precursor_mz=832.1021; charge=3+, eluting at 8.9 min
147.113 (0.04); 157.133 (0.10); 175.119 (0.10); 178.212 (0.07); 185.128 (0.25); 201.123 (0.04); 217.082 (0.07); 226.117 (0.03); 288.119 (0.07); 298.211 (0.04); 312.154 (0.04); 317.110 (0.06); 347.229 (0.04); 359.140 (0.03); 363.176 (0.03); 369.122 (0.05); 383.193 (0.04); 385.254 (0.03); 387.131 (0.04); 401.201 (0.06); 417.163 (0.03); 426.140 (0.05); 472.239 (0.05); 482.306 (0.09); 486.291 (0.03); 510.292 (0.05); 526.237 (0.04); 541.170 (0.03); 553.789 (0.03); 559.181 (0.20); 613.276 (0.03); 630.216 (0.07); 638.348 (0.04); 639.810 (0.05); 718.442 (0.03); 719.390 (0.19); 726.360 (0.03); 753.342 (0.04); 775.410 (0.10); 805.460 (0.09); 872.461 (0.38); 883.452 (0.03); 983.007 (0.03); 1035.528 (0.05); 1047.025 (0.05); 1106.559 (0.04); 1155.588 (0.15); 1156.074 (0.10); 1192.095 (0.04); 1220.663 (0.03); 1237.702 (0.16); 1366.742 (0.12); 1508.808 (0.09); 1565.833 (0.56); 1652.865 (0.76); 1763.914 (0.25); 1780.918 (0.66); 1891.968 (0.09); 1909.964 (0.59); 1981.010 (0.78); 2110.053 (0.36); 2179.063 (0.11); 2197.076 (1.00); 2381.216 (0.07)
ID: IAISEAEQSGAAEGTASVSPRPPIR (near certain, 99%)
Elemental formula: C105H176N32O38
Error: +0.9 ppm
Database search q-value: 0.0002
Observed mass: 2493.284 Da
Order not fixed by the main ion series: S4-E5, G14-R21, P23-I24
Identified fragments:
a_2: 157.133
y_1: 175.119
b_2: 185.128
IS internal: 201.123
SE internal: 217.082
SEA internal: 288.119
b_3: 298.211
y_3: 385.254
AISE internal: 401.201
SEAE internal: 417.163
y_4: 482.306
y_6-17: 718.442
y_14^2+: 719.390
y_7-17: 805.460
y_23^2+: 1155.588
y_12-17: 1220.663
y_12: 1237.702
y_13: 1366.742
y_15: 1508.808
y_16: 1565.833
y_17: 1652.865
y_18-17: 1763.914
y_18: 1780.918
y_19-18: 1891.968
y_19: 1909.964
y_20: 1981.010
b_22: 2110.053
y_22-18: 2179.063
y_22: 2197.076
y_24: 2381.216

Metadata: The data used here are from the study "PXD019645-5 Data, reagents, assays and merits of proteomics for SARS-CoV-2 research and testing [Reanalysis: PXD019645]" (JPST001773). The peptides result from digestion with trypsin. Mass spectrometer used: Orbitrap Fusion Lumos.